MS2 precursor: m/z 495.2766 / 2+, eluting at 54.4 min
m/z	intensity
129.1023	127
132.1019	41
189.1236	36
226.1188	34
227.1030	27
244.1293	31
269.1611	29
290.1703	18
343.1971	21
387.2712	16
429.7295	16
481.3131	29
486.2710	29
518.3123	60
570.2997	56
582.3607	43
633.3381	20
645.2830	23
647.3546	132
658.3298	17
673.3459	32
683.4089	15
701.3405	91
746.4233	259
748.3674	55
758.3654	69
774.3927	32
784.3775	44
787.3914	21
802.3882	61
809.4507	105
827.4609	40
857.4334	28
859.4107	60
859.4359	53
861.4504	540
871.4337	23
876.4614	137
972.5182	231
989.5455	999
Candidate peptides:
1) KDVEMVRL [almost certain, 99%]
Mods: none
Calculated mass: 988.5376 Da
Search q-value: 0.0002
Source protein: NF-kappa-B inhibitor beta (NFKBIB, Q15653)
Protein positions: 218-225
Order not shown by the fragments: V6-R7
Fragment ions: 989.55 precursor+ | 861.45 y7+ | 746.42 y6+ | 647.35 y5+ | 518.31 y4+ | 132.10 y1+ | 226.12 b2-H2O+ | 244.13 b2+ | 486.27 precursor-H2O++ | 227.10 b2-NH3+ | 343.20 b3+ | 429.73 b7++ | 387.27 y3+

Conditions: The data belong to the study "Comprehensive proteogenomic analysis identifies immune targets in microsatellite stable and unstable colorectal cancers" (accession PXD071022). organism=Homo sapiens. Sample conditions: material: primary tumor tissue (large intestine); clinical group: colorectal adenocarcinoma; extract: HLA class I peptides (W6/32 immunoprecipitation). The peptides went into the measurement without being digested by a protease. Instrument used: Orbitrap Ascend.